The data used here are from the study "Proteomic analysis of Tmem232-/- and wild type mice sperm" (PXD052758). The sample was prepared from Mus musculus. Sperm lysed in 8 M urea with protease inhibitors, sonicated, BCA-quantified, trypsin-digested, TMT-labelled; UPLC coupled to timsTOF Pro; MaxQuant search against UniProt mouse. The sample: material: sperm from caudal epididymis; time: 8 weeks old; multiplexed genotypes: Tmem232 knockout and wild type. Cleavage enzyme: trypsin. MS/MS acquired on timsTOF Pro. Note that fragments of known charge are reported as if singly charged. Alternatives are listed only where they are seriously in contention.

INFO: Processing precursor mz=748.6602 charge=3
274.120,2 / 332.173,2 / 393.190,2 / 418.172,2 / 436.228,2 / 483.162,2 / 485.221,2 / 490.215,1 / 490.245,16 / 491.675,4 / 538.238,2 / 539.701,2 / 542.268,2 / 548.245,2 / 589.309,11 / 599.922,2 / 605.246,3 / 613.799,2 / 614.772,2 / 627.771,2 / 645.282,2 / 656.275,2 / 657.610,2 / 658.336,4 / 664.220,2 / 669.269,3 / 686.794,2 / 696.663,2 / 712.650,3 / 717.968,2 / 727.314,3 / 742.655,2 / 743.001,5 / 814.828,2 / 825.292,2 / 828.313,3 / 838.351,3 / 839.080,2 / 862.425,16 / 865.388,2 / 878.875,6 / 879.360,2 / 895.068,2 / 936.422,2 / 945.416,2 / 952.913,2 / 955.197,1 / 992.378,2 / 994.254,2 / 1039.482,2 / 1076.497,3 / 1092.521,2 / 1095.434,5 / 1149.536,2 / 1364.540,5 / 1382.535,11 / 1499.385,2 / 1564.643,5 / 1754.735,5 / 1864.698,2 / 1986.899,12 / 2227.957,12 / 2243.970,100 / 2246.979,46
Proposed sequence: C[Carbamidomethyl]PPNEHSC[Carbamidomethyl]LGTELC[Carbamidomethyl]VPMSR
Probability: 99%
Theoretical neutral mass: 2242.9592 Da
Error: -0.2 ppm
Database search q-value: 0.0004
Protein match: Prolow-density lipoprotein receptor-related protein 1 (Lrp1, Q91ZX7)
Residues: 73-91
Precursor neutral mass: 2242.959 Da
Order not shown by the fragments: C1-P2, N4-C8, T11-E12, L13-C14, M17-R19
What each peak is:
m/z 393.190: y3
m/z 418.172: int SC[Carbamidomethyl]LG
m/z 483.162: b8-17^2
m/z 490.245: y4
m/z 491.675: b8^2
m/z 539.701: b9-17^2
m/z 589.309: y5
m/z 742.655: parent-18^3
m/z 862.425: y7
m/z 936.422: y16-18^2
m/z 945.416: y16^2
m/z 1092.521: y9
m/z 1095.434: b9
m/z 1149.536: y10
m/z 1364.540: b12-18
m/z 1382.535: b12
m/z 1754.735: b15
m/z 1986.899: y17
m/z 2243.970: parent